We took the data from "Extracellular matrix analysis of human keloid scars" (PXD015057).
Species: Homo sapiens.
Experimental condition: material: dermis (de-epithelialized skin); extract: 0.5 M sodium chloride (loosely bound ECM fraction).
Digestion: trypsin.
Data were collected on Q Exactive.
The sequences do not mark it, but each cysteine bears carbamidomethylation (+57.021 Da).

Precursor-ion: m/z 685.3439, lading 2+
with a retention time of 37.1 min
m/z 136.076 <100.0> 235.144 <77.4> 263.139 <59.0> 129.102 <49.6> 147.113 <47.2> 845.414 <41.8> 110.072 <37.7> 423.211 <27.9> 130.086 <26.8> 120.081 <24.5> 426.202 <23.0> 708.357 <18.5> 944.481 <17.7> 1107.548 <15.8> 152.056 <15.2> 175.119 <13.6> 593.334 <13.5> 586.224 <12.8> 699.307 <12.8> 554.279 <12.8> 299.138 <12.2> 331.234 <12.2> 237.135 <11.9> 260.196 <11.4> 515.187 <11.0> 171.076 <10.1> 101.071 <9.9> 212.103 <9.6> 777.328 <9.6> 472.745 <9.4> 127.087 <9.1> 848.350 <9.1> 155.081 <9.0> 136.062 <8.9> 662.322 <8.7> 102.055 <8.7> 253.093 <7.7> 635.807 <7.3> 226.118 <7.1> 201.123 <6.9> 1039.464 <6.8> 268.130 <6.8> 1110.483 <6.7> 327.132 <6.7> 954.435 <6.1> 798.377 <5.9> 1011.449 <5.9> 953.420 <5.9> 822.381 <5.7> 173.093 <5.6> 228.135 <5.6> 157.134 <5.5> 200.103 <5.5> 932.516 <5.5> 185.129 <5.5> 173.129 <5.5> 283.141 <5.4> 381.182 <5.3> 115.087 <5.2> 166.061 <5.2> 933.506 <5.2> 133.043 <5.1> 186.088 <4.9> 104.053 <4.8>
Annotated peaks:
  110.072 imm. H
  120.081 imm. F
  129.102 y1-H2O
  130.086 y1-NH3
  136.076 imm. Y
  147.113 y1
  157.134 internal-AL-CO
  185.129 internal-AL
  235.144 a2
  237.135 internal-VH
  253.093 internal-HD
  260.196 y2
  263.139 b2
  299.138 internal-YY-CO
  327.132 internal-YY
  331.234 y3
  423.211 y7(2+)
  426.202 b3
  472.745 y8(2+)
  515.187 internal-HDFD
  554.279 y9(2+)
  593.334 y5
  635.807 y10(2+)
  662.322 b5
  708.357 y6
  845.414 y7
  944.481 y8
  1107.548 y9
  1110.483 b9
Assignment: VYYVHDFDALK [very strong]
Modified residues: none
Monoisotopic mass: 1368.6714 Da
Share of listed intensity explained: 73%
Bonds covered: 9 of 10
From protein: Collagen alpha-6(VI) chain (COL6A6, A6NMZ7)
Protein's organism: Homo sapiens
Order taken from the database: F7-D8